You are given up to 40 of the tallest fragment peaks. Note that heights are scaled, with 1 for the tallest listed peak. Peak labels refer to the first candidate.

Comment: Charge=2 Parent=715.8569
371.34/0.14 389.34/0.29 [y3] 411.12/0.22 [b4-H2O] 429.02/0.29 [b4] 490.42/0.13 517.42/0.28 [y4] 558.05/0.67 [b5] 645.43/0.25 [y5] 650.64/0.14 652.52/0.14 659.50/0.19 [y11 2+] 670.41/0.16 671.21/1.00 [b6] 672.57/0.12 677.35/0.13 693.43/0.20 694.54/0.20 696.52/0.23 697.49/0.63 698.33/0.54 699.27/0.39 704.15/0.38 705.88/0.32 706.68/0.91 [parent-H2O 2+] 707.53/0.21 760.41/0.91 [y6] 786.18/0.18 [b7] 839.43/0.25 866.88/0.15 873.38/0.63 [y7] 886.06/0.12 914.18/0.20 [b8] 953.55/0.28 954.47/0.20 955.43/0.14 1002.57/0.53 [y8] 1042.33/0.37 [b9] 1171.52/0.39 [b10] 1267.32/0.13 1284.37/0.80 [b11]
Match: (+42.01)-ADSLELDQQELK (99%)
Mods: acetylation on the N-terminus | Formula: C60H99N15O25 | Precursor error: +3.9 ppm | Share of listed intensity explained: 60% | Backbone bonds with an ion: 9 of 11 | Protein match: Myosin heavy chain, non-muscle (CGI_10006875, K1PEW5) | Position in protein: 2-13 | Protein's organism: Magallana gigas | Measured neutral mass: 1429.699 Da

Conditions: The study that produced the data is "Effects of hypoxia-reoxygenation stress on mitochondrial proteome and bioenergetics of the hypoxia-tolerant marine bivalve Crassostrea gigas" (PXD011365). The sample originates from Magallana gigas. Sample details: material: gill mitochondria. Proteins were proteolysed with trypsin. Peptide fragmentation: CID. The fragment scans are low resolution (about ±0.5 m/z).